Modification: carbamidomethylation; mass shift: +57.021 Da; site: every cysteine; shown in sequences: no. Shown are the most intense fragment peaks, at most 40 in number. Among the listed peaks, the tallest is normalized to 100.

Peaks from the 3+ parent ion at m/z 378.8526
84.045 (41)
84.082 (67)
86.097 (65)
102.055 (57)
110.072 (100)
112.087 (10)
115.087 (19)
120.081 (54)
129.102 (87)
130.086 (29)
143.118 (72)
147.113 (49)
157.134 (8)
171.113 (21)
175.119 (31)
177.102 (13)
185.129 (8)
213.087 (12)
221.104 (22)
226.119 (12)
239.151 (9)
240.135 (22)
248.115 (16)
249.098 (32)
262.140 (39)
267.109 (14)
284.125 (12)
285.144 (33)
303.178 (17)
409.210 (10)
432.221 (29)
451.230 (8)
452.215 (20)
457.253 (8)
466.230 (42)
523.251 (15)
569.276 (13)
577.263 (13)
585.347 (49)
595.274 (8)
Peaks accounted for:
147.113 y1 +K
262.140 y2 +D
409.210 y3 +F
466.230 y4 +G
595.274 y5 +E
129.102 y1-H2O
130.086 y1-NH3
577.263 y5-H2O
239.151 b2-H2O
240.135 b2-NH3
451.230 b4-H2O
452.215 b4-NH3
226.119 b4-H2O++
523.251 b5-NH3
284.125 internal PDA
84.045 imm(E-H2O)
84.082 imm(K-NH3)
102.055 imm(E)
120.081 imm(F)
Rank 1: QKPDAEGFDK
P(correct): 0.99
Mods: none; Calculated mass: 1133.5353 Da; Precursor error: +0.6 ppm; Backbone bonds with an ion: 5 of 9; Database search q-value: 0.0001; Protein match: Periplasmic chaperone PpiD (MXAN_2644, Q1D910); Location: 470-479; Neutral mass: 1133.536 Da; Order not fixed by the main ion series: Q1-A5

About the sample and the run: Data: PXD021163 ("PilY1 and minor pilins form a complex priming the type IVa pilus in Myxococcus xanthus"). The specimen is from Myxococcus xanthus DK 1622. Sample details: strain: DK1622 derivative. The proteins were cleaved with trypsin. Instrument = Q Exactive.